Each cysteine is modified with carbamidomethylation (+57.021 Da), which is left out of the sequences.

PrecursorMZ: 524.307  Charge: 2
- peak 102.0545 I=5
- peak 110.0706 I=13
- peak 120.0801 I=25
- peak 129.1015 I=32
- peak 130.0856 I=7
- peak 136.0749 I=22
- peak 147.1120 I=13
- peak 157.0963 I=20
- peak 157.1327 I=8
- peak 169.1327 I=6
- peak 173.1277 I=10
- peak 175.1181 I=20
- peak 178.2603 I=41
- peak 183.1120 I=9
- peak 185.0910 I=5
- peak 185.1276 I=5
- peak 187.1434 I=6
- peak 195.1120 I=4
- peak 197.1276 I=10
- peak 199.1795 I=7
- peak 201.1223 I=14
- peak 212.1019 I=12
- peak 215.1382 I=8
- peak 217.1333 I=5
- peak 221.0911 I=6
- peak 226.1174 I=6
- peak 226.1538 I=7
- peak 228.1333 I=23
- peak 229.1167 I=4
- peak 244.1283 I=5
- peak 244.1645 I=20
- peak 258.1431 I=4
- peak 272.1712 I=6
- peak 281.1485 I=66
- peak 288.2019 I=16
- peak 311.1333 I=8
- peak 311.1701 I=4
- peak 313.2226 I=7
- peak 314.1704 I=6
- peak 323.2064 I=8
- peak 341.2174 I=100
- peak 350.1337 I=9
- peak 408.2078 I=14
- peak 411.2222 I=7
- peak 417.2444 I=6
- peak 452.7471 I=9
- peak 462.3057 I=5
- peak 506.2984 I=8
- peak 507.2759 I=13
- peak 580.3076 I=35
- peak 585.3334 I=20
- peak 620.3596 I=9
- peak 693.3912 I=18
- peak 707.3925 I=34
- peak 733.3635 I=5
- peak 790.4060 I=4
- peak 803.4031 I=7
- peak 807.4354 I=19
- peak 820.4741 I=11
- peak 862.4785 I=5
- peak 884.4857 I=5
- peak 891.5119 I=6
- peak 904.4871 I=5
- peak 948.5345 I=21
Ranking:
  VGALSIVSSSK [99%]
Formula: C45H82N12O16
Monoisotopic mass: 1046.5972 Da
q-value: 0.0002
Residues whose order the peaks leave open: none
Fragment annotation: 129.10 is a2, 130.09 is y1-NH3, 147.11 is y1, 157.10 is b2, 228.13 is b3, 313.22 is a4, 323.21 is b4-H2O, 341.22 is b4, 408.21 is y4, 507.28 is y5, 620.36 is y6, 707.39 is y7, 820.47 is y8, 891.51 is y9, 948.53 is y10

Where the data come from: The protease used was trypsin. The spectra come from Orbitrap Fusion Lumos, and fragmentation was by HCD.